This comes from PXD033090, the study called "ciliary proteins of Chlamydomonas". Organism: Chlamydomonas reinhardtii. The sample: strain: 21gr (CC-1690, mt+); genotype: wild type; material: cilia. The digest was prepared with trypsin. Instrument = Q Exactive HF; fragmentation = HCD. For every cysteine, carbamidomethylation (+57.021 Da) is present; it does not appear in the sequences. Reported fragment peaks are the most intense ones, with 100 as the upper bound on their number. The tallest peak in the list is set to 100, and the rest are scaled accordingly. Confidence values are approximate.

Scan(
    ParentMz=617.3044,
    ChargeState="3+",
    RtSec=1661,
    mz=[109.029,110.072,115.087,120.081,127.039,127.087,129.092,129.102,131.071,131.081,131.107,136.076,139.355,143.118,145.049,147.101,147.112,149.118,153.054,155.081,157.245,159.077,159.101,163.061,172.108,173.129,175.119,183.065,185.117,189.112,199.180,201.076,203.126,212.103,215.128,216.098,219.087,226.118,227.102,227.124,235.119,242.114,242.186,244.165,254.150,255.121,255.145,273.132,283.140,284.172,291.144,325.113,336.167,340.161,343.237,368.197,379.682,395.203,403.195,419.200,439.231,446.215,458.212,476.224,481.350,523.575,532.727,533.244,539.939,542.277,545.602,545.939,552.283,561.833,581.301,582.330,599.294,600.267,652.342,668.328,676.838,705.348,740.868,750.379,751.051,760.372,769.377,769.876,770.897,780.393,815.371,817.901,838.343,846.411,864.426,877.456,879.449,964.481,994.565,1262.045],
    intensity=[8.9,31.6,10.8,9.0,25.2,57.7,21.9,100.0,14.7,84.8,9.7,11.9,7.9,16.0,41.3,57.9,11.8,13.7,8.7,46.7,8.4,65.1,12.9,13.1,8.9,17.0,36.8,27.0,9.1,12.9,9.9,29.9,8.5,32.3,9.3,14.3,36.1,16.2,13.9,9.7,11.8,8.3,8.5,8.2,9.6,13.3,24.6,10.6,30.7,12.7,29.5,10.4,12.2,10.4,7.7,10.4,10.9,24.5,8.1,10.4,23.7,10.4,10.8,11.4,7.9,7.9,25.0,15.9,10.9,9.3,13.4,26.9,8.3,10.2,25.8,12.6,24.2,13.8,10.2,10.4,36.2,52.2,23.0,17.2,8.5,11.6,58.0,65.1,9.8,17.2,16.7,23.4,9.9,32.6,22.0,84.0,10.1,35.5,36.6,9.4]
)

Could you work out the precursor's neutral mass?
Subtract 1.00728 from the m/z and multiply the result by 3: 1848.891 Da.

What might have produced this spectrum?
SAGPGAGPGPHSPGAASVYGR
How sure: almost certain, 99%
Lower-ranked matches: nothing close

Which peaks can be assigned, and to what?
110.07 = Imm-H | 131.08 = a2 | 136.08 = Imm-Y | 159.08 = b2 | 175.12 = y1 | 212.10 = internal GPG | 216.10 = b3 | 226.12 = internal AGP | 242.11 = internal SPG | 283.14 = internal AGPG | 395.20 = y3 | 419.20 = internal PHSP | 439.23 = y9^2 | 476.22 = internal PGPHS | 542.28 = y11-H2O^2 | 545.60 = y18^3 | 581.30 = y5 | 652.34 = y6 | 668.33 = y14-NH3^2 | 676.84 = y14^2 | 705.35 = y15^2 | 740.87 = y16^2 | 760.37 = y17-H2O^2 | 769.38 = y17^2 | 769.88 = y17^2 isotope | 780.39 = y8 | 817.90 = y18^2 | 846.41 = y19^2 | 877.46 = y9 | 964.48 = y10